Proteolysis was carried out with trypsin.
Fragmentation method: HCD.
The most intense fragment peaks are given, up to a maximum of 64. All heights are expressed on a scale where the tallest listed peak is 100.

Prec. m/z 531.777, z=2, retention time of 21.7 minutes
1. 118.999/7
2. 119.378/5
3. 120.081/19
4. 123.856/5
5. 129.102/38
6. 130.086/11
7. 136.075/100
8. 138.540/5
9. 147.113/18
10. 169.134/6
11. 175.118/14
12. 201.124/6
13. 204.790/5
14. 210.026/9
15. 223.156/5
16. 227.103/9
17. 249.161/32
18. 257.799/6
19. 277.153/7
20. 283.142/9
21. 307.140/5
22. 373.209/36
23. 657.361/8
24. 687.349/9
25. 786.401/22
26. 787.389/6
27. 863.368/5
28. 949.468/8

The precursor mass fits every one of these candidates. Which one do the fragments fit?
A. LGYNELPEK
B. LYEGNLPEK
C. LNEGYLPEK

Option B, LYEGNLPEK.

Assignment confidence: 0.99
Annotated peaks:
129.102,y1-H2O
130.086,y1-NH3
136.075,Y immonium
147.113,y1
227.103,internal PE
249.161,a2
277.153,b2
373.209,y3
657.361,y6
786.401,y7
787.389,b7
949.468,y8